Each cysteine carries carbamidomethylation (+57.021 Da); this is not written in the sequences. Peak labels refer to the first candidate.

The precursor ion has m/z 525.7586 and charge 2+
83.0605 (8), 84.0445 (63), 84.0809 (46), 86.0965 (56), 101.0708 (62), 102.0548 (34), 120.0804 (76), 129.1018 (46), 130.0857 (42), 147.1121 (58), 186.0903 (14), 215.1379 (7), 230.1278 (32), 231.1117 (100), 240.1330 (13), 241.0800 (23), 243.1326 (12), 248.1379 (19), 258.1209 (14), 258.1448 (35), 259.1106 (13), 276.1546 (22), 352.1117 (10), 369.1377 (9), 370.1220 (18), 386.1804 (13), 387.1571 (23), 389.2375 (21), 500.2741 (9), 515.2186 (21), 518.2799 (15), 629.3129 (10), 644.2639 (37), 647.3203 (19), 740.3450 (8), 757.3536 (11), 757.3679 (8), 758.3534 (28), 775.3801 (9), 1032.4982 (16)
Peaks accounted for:
m/z 147.11: y1
m/z 276.15: y2
m/z 389.24: y3
m/z 518.28: y4
m/z 647.32: y5
m/z 129.10: y1-H2O
m/z 130.09: y1-NH3
m/z 258.14: y2-H2O
m/z 500.27: y4-H2O
m/z 629.31: y5-H2O
m/z 240.13: b3-NH3
m/z 386.18: b4-H2O
m/z 644.26: b6-H2O
m/z 757.35: b7-H2O
m/z 84.04: imm. E-H2O
m/z 84.08: imm. K-NH3
m/z 86.10: imm. L/I
m/z 102.05: imm. E
Proposed sequence: KGAM[Oxidation]EELEK (confidence 0.99)
Modifications: oxidation on M4
Molecular formula: C43H75N11O17S
Bonds covered: 5 of 8

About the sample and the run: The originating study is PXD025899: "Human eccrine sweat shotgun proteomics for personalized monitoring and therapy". Sample species: Homo sapiens. Sample conditions: material: eccrine sweat; clinical group: healthy. The enzyme used for digestion was trypsin. Recorded on Q Exactive Plus. Fragment peaks have been charge-reduced to 1+ wherever their charge could be determined.